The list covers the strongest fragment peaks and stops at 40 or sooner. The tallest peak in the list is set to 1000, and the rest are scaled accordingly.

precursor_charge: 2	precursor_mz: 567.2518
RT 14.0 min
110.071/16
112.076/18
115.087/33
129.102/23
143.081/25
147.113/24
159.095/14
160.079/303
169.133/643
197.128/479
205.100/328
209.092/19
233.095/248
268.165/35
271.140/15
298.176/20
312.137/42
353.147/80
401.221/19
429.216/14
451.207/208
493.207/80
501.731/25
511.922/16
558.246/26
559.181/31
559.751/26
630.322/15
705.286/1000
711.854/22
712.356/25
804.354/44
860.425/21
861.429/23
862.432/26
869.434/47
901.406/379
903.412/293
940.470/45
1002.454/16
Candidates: {"MTPVPDC[+57.0215]GEK": "99%"}
Chemical formula: C46H76N12O17S2; Calculated mass: 1132.4893 Da; Precursor error: -0.2 ppm; Cleavages seen: 6 of 9; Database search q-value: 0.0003; From protein: Uncharacterized oxidoreductase YghA (yghA, P0AG85); Organism: Escherichia coli; Order not shown by the fragments: P5-D6, C7-E9
Matched peaks: y1+ = 147.113 | y4+ = 493.207 | y6+ = 705.286 | y6++ = 353.147 | y7+ = 804.354 | y8+ = 901.406 | y8++ = 451.207 | y9+ = 1002.454 | y9++ = 501.731 | b2+ = 233.095 | b4+ = 429.216 | y1-H2O+ = 129.102 | b3-H2O+ = 312.137 | a2+ = 205.100 | a4+ = 401.221 | precursor-H2O++ = 558.246 | PV-CO internal = 169.133 | PV internal = 197.128 | TPV internal = 298.176 | PDC[+57.0215]GE internal = 559.181

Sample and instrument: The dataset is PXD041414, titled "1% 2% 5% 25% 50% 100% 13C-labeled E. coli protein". The sample comes from Escherichia coli. Sample conditions: material: cells; medium: M9 minimal medium with glucose; extract: TCA-acetone protein extract, FASP tryptic digest; treatment: 13C-glucose labelling; dose: 5% 13C atom abundance. The digest was prepared with trypsin. Fragmentation was carried out by HCD, with Orbitrap Fusion as the instrument.